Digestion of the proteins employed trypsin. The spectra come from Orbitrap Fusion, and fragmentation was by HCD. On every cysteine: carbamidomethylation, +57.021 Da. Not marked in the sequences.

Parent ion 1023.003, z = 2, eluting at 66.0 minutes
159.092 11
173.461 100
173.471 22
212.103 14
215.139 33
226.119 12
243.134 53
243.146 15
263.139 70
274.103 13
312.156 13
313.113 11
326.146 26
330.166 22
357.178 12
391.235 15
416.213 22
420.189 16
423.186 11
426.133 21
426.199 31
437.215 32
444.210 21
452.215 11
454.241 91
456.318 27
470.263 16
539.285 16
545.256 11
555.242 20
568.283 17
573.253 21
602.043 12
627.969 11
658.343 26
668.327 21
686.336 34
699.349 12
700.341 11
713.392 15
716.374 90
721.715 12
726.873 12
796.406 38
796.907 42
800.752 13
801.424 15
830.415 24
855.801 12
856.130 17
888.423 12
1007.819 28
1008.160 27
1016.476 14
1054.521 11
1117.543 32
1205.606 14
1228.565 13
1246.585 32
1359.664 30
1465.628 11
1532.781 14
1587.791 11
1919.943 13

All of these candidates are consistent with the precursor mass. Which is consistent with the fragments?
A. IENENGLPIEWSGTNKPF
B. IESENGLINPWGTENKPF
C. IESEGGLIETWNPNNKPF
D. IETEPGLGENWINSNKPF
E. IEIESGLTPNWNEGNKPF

(C)

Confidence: confident, 99%
What each peak is:
* 159.092 = imm(W)
* 215.139 = a2+
* 243.134 = b2+
* 263.139 = y2+
* 274.103 = SEG internal
* 312.156 = b3-H2O+
* 326.146 = NPN internal
* 330.166 = b3+
* 357.178 = EGGL internal
* 391.235 = y3+
* 454.241 = PNNK internal
* 545.256 = a6+
* 555.242 = b6-H2O+
* 573.253 = b6+
* 658.343 = a7+
* 668.327 = b7-H2O+
* 686.336 = b7+
* 699.349 = y6-NH3+
* 716.374 = y6+
* 830.415 = y7+
* 1117.543 = y9+
* 1228.565 = y10-H2O+
* 1246.585 = y10+
* 1359.664 = y11+